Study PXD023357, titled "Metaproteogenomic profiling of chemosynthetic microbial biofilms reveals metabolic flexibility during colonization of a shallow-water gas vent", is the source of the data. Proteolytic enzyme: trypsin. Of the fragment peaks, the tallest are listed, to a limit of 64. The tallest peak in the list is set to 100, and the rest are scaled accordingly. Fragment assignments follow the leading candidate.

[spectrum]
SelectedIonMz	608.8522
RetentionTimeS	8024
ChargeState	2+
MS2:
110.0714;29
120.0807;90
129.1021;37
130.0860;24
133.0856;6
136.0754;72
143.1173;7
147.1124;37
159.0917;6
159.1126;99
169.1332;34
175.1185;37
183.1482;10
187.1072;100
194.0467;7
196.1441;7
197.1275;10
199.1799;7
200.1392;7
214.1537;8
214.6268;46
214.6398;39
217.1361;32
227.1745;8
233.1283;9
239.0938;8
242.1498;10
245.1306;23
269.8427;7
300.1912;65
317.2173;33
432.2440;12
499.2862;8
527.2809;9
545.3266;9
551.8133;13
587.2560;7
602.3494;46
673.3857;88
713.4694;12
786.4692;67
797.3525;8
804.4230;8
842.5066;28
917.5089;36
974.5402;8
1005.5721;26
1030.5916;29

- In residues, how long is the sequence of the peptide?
  A total of 12 residues.

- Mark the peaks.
  y1+: 147.1124
y3+: 317.2173
y4+: 432.2440
y5+: 545.3266
y6+: 602.3494
y7+: 673.3857
y8+: 786.4692
y9+: 917.5089
y10+: 1030.5916
b2+: 187.1072
b3+: 300.1912
y1-H2O+: 129.1021
y1-NH3+: 130.0860
a2+: 159.1126
internal-LM-CO: 217.1361
internal-LAG: 242.1498
internal-LM: 245.1306

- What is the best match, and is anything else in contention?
  SVLMLAGLDGIK
Posterior probability: 99%

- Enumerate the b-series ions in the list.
  b2 and b3.

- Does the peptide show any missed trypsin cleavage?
  The peptide contains none.

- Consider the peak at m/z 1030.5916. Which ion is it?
  The signal at m/z 1030.5916 corresponds to y10+, namely the last 10 residues (LMLAGLDGIK), charge 1+.